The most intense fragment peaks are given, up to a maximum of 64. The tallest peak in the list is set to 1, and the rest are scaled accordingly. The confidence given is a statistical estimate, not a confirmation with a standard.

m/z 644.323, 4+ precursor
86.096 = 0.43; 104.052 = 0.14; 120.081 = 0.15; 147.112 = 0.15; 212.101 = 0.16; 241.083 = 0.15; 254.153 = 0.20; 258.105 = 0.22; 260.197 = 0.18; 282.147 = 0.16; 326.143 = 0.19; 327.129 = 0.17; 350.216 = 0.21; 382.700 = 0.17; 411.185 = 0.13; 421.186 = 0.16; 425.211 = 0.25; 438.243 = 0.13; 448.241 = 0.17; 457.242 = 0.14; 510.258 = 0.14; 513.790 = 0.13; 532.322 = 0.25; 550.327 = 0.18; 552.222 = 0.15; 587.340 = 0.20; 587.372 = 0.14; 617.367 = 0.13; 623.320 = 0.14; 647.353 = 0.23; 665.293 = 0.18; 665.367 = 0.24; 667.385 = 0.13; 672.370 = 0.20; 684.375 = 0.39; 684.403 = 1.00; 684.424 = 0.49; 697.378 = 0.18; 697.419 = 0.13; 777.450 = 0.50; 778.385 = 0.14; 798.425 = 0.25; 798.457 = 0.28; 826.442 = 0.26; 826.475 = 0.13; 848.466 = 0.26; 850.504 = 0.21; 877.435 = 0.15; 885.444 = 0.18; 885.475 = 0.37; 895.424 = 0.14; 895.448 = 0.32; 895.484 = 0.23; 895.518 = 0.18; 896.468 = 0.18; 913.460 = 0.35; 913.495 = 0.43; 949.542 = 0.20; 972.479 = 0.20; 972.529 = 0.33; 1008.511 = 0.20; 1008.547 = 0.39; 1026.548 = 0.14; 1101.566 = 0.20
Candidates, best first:
1. LVHSLFESIMSTQESSNPNNVLK [0.99]
Theoretical neutral mass: 2573.2796 Da
Share of listed intensity explained: 46%
Bonds covered: 13 of 22
Taxon: Homo sapiens
Precursor neutral mass: 2573.263 Da
Explained peaks: 147.112 y1; 260.197 y2; 587.340 y5; 684.403 y6; 798.457 y7; 885.475 y8; 972.529 y9; 1101.566 y10; 350.216 b3; 550.327 b5; 826.442 b7; 913.495 b8; 457.242 b8^2; 1026.548 b9; 513.790 b9^2; 667.385 y6-17; 532.322 b5-18; 895.484 b8-18; 448.241 b8-18^2; 1008.547 b9-18; 212.101 int. NP; 326.143 int. NPN; 425.211 int. PNNV; 86.096 imm L/I; 104.052 imm M; 120.081 imm F

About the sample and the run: Biological source: Homo sapiens. Shotgun proteome profiling of a human induced pluripotent stem cell line using a long monolithic silica C18 column without prefractionation. Replicate injections were measured to build a protein database; no experimental comparison is designed. Conditions of this sample: material: induced pluripotent stem cells; strain: 32R1-P32. Digestion enzyme: trypsin. MS used: TripleTOF 5600.